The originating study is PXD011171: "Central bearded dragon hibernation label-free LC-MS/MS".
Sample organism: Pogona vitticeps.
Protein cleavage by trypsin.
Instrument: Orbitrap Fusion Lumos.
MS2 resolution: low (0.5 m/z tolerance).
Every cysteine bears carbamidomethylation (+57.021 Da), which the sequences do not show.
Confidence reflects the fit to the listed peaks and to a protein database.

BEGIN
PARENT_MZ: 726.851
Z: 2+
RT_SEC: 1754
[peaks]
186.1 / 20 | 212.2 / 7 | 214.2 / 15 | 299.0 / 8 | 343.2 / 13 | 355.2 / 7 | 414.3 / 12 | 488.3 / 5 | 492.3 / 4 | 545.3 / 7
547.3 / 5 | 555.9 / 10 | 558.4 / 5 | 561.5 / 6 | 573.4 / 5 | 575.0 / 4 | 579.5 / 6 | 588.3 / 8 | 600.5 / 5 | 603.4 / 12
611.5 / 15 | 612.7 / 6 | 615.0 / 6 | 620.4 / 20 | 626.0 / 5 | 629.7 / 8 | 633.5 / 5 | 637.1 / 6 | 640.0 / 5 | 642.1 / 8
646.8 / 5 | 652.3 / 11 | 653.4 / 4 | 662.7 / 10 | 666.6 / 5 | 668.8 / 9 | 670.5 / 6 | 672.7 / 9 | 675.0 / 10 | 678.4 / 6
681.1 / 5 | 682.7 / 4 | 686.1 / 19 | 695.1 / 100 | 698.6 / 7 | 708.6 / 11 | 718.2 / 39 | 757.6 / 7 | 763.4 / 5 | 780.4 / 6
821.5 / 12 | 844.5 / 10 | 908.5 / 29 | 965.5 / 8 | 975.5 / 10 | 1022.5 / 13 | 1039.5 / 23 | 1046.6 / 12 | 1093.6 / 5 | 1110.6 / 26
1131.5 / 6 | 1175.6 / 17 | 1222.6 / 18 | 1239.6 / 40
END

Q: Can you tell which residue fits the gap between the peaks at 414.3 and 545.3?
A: The difference is 131.0, which corresponds to methionine (M), residue mass 131.0.

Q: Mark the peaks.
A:
186.1	a2
214.2	b2
343.2	b3
414.3	b4
488.3	y4
545.3	b5
555.9	y10++
611.5	y11-H2O++
620.4	y11++
718.2	precursor-H2O++
821.5	y7
908.5	y8
965.5	b9
1022.5	b10
1039.5	y9
1093.6	y10-NH3
1110.6	y10
1222.6	y11-NH3
1239.6	y11

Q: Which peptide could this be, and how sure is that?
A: NVEAMSGM(+15.99)EGRKK (confidence 0.99)

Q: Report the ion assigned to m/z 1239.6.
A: The signal at m/z 1239.6 is annotated y11: the last 11 residues (EAMSGMEGRKK), charge 1+.

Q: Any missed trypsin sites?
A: The missed-cleavage count is 2, with no cut after R11 and K12.

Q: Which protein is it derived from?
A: Troponin I, slow skeletal muscle (TNNI1, A0ABM5G6G3), residues 143 to 155.